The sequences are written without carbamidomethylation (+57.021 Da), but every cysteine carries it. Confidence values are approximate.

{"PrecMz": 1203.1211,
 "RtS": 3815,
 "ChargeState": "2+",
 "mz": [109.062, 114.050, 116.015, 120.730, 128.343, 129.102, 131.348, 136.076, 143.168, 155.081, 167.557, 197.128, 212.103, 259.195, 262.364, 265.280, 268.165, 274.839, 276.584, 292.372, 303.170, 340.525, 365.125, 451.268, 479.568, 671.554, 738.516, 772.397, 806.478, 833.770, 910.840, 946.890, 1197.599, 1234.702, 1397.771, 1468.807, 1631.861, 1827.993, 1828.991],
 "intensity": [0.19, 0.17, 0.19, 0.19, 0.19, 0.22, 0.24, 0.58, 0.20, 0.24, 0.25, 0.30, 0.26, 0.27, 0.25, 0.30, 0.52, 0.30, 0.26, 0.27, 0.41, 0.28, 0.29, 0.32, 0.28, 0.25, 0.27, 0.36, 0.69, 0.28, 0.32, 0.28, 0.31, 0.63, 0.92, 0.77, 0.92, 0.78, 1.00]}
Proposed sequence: AGYATNPVYAYSLIDIIELYR [good, 90%]
Modified residues: none
Error: -1.6 ppm
Cleavages seen: 7 of 20
Precursor neutral mass: 2404.228 Da
What each peak is: imm. Y at 136.076, y3 at 451.268, y6 at 806.478, y10 at 1234.702, y11 at 1397.771, y12 at 1468.807, y13 at 1631.861, y15 at 1827.993, y15 iso1 at 1828.991

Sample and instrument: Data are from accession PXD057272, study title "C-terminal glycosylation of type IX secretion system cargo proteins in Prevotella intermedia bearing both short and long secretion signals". Material from Prevotella intermedia ATCC 25611 = DSM 20706 was analysed. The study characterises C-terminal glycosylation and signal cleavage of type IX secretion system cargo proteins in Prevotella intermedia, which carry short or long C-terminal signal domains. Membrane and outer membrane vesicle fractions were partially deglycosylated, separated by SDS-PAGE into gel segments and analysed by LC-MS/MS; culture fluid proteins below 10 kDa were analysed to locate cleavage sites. Conditions of this sample: strain: ATCC 25611; medium: brain-heart infusion and tryptic soy broth with hemin, vitamin K and cysteine; time: 24 h growth. Proteolytic enzyme: trypsin. The experiment used Orbitrap Fusion Lumos as its mass spectrometer.